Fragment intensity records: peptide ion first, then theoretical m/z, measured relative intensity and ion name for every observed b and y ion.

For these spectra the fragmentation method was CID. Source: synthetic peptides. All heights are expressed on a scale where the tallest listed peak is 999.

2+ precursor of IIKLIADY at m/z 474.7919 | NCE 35
182.081 [240] (y1)
227.175 [250] (b2)
297.108 [170] (y2)
355.270 [60] (b3)
368.145 [190] (y3)
384.255 [500] (b7^2)
468.354 [30] (b4)
481.229 [10] (y4)
581.438 [300] (b5)
594.313 [100] (y5)
652.476 [190] (b6)
722.408 [999] (y6)
767.503 [340] (b7)
835.492 [80] (y7)

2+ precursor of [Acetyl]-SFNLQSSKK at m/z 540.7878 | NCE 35
275.208 [60] (y2)
345.711 [30] (y6^2)
362.240 [140] (y3)
391.161 [470] (b3)
402.732 [190] (y7^2)
449.272 [400] (y4)
467.735 [250] (b8^2)
476.267 [999] (y8^2)
504.245 [400] (b4)
577.330 [519] (y5)
632.304 [20] (b5)
690.414 [430] (y6)
719.336 [30] (b6)
804.457 [390] (y7)
806.368 [70] (b7)
934.463 [30] (b8)
951.526 [70] (y8)

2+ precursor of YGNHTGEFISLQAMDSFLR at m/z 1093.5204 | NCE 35
472.194 [60] (b4)
510.233 [20] (b9^2)
522.303 [529] (y4)
573.242 [150] (b5)
630.263 [40] (b6)
637.330 [150] (y5)
714.371 [30] (y12^2)
759.306 [220] (b7)
768.371 [230] (y6)
832.872 [20] (b15^2)
839.408 [460] (y7)
857.927 [20] (y15^2)
876.388 [20] (b16^2)
906.374 [280] (b8)
926.457 [529] (y16^2)
949.923 [90] (b17^2)
967.467 [400] (y8)
983.478 [200] (y17^2)
1011.989 [50] (y18^2)
1019.458 [589] (b9)
1080.551 [230] (y9)
1106.490 [50] (b10)
1167.583 [999] (y10)
1219.574 [190] (b11)
1280.667 [460] (y11)
1347.633 [230] (b12)
1418.670 [110] (b13)
1427.735 [579] (y12)
1549.710 [110] (b14)
1556.778 [170] (y13)
1613.799 [709] (y14)
1664.737 [430] (b15)
1714.847 [380] (y15)
1751.769 [30] (b16)
1851.906 [20] (y16)
1898.838 [30] (b17)

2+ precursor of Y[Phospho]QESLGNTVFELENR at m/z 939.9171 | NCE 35
289.162 [80] (y2)
372.096 [200] (b2)
418.204 [150] (y3)
453.738 [10] (y7^2)
501.138 [110] (b3)
504.261 [30] (y8^2)
531.289 [360] (y4)
561.283 [30] (y9^2)
588.170 [110] (b4)
646.336 [50] (y11^2)
660.331 [280] (y5)
689.852 [30] (y12^2)
701.254 [270] (b5)
754.373 [30] (y13^2)
758.276 [80] (b6)
807.400 [999] (y6)
818.402 [240] (y14^2)
872.319 [190] (b7)
906.468 [340] (y7)
973.366 [40] (b8)
1007.516 [160] (y8)
1072.435 [210] (b9)
1121.559 [200] (y9)
1178.580 [879] (y10)
1219.503 [200] (b10)
1291.664 [220] (y11)
1348.546 [180] (b11)
1378.696 [440] (y12)
1461.630 [200] (b12)
1507.739 [100] (y13)
1590.672 [90] (b13)
1704.715 [60] (b14)

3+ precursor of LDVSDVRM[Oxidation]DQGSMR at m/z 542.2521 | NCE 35
175.119 [80] (y1)
229.118 [90] (b2)
328.187 [40] (b3)
393.191 [10] (y3)
415.219 [20] (b4)
450.213 [50] (y4)
466.729 [130] (b8^2)
498.721 [70] (y8^2)
524.242 [120] (b9^2)
530.246 [60] (b5)
548.255 [110] (y9^2)
578.271 [30] (y5)
588.272 [40] (b10^2)
605.769 [110] (y10^2)
629.314 [20] (b6)
649.285 [629] (y11^2)
660.298 [10] (b12^2)
693.298 [10] (y6)
698.819 [999] (y12^2)
725.819 [10] (b13^2)
756.333 [130] (y13^2)

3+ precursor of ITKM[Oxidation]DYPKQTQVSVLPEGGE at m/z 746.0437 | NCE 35
488.199 [390] (y5)
490.269 [20] (b4)
601.283 [160] (y6)
675.840 [20] (b11^2)
700.351 [10] (y7)
725.374 [120] (b12^2)
768.360 [40] (b6)
768.890 [50] (b13^2)
787.383 [50] (y8)
816.417 [10] (y15^2)
818.424 [330] (b14^2)
874.966 [999] (b15^2)
886.452 [10] (y9)
988.014 [150] (b17^2)
1016.525 [70] (b18^2)
1045.035 [120] (b19^2)

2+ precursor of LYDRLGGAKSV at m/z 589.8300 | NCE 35
205.118 [50] (y2)
277.155 [40] (b2)
333.213 [50] (y3)
359.698 [10] (b6^2)
392.182 [30] (b3)
394.243 [70] (y8^2)
404.250 [30] (y4)
423.727 [10] (b8^2)
451.756 [40] (y9^2)
461.272 [30] (y5)
487.775 [280] (b9^2)
518.293 [100] (y6)
531.291 [999] (b10^2)
533.288 [140] (y10^2)
548.283 [90] (b4)
631.377 [20] (y7)
661.367 [80] (b5)
718.388 [70] (b6)
775.410 [80] (b7)
787.478 [70] (y8)
846.447 [659] (b8)
902.505 [120] (y9)
974.542 [330] (b9)
1061.574 [10] (b10)
1065.569 [10] (y10)

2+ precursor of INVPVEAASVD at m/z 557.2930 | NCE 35
228.134 [150] (b2)
233.113 [100] (y2)
320.145 [350] (y3)
327.203 [333] (b3)
391.182 [366] (y4)
424.255 [133] (b4)
462.219 [500] (y5)
523.324 [283] (b5)
591.262 [416] (y6)
652.366 [616] (b6)
690.330 [33] (y7)
723.404 [549] (b7)
787.383 [733] (y8)
794.441 [999] (b8)
881.473 [133] (b9)
886.452 [17] (y9)
980.541 [67] (b10)